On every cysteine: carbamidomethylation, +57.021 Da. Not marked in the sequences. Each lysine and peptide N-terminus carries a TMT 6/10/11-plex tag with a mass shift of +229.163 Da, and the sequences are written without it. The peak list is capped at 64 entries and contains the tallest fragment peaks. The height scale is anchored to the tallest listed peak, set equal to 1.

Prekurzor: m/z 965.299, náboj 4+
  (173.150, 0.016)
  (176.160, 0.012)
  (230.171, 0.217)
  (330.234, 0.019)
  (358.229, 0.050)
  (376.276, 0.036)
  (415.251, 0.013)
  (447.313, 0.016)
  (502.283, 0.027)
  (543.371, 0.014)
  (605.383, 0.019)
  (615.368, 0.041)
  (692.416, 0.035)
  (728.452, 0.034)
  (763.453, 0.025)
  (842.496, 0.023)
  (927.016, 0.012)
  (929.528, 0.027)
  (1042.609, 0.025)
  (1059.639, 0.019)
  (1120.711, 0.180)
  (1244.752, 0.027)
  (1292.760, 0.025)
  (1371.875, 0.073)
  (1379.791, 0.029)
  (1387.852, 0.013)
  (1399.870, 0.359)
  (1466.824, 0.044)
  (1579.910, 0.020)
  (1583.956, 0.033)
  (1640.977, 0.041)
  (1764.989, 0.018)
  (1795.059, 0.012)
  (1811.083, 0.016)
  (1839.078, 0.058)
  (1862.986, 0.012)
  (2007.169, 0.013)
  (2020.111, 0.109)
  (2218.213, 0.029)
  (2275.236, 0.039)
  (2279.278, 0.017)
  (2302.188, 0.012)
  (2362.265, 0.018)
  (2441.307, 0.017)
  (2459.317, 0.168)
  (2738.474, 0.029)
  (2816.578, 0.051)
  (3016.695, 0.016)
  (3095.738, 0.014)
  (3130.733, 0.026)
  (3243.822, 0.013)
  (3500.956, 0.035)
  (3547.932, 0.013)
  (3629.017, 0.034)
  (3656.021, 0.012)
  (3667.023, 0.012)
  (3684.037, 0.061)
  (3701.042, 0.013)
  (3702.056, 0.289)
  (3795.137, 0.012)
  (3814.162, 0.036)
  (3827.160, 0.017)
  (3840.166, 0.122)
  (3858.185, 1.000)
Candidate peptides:
  QGSLINSLKPSGPTPASGQLSSGDKASGTAK (firm)
Modified residues: only the fixed ones; Formula: C155[13C]16H289N41[15N]4O54; Share of listed intensity explained: 80%; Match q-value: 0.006; Organism: Homo sapiens; Neutral mass: 3857.167 Da; Residues the ladder does not order: P13-T14, P15-A16, G18-Q19, G23-D24, G28-T29
Peak identities: parent = 3858.185, b9 = 1399.870, intact tag = 230.171, y7 = 1120.711, y22 = 2459.317, y17 = 2020.111, a9 = 1371.875, b14 = 1839.078, y23 = 2816.578, b1 = 358.229, y11 = 1466.824, b12 = 1640.977, b4 = 615.368, y20 = 2275.236, y1 = 376.276, y30 = 3500.956, y5 = 692.416, b5 = 728.452, b11 = 1583.956, y10 = 1379.791, b24 = 2738.474, y19 = 2218.213, b7 = 929.528, b3 = 502.283, y26 = 3130.733, y9 = 1292.760, b8 = 1042.609, y6 = 763.453, b6 = 842.496, y12 = 1579.910, y4 = 605.383, a1 = 330.234, y14 = 1764.989, y21 = 2362.265, b19 = 2279.278, y22-H2O = 2441.307, a14 = 1811.083, y2 = 447.313, y25 = 3016.695, b25 = 3095.738, b2 = 415.251, y27 = 3243.822, b16 = 2007.169

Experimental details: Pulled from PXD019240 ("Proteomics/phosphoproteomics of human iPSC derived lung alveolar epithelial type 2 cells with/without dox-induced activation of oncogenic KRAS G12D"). The sample originates from Homo sapiens. Sample conditions: strain: iPSC line with NKX2-1 GFP and SFTPC tdTomato reporters; material: iPSC-derived alveolar epithelial type 2 cells; genotype: doxycycline-inducible KRAS G12D in AAVS1; extract: whole proteome; tmt mix: doxycycline vs vehicle. The proteins underwent trypsin digestion. Acquisition instrument: Q Exactive HF-X. Multiply charged fragments may be listed at their singly charged m/z, since the data were charge-deconvoluted.